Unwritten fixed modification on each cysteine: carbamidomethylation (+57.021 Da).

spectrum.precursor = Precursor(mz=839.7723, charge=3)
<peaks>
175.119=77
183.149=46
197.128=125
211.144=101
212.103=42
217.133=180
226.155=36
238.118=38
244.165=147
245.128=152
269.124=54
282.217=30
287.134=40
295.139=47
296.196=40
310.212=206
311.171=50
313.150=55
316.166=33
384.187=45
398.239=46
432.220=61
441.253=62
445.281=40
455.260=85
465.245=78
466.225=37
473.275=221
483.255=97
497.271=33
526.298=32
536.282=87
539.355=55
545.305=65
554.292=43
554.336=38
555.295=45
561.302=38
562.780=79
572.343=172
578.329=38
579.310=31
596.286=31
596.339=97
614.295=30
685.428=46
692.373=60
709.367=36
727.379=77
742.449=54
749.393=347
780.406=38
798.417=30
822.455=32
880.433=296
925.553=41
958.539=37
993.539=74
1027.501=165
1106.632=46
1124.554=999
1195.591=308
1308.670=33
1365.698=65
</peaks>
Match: ATNPVIMIGPGTGIAPFMGFIQER
How sure: 99%
Not ruled out: none
Modified residues: none | Elemental formula: C114H181N29O31S2 | Error: +1.2 ppm | Matched intensity: 72% | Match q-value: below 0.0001 | Measured neutral mass: 2516.295 Da | Residues the ladder does not order: A1-N3, I8-T12, Q22-E23
Ions assigned: y1 175.119, int. PV 197.128, int. NP 212.103, int. PF-CO 217.133, int. PF 245.128, b3-H2O 269.124, b3 287.134, int. TNP-H2O 295.139, int. PVI 310.212, int. NPV 311.171, int. TNP 313.150, int. APF 316.166, b4 384.187, y3 432.220, int. PVIM 441.253, a5 455.260, b5-H2O 465.245, b5-NH3 466.225, b5 483.255, int. PGTGIA 497.271, y4 545.305, int. PVIMI 554.336, y9²⁺ 562.780, b6-H2O 578.329, b6-NH3 579.310, b6 596.339, y5 692.373, b7-H2O 709.367, b7 727.379, y6 749.393, b8-H2O 822.455, y7 880.433, y8 1027.501, y9 1124.554, y10 1195.591, y11 1308.670, y12 1365.698

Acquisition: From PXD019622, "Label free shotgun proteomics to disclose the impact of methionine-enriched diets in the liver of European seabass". Origin (species): Dicentrarchus labrax. The sample: material: liver; time: 85 days of feeding. Peptides were generated by digestion with trypsin. Tandem mass spectra were obtained on Q Exactive.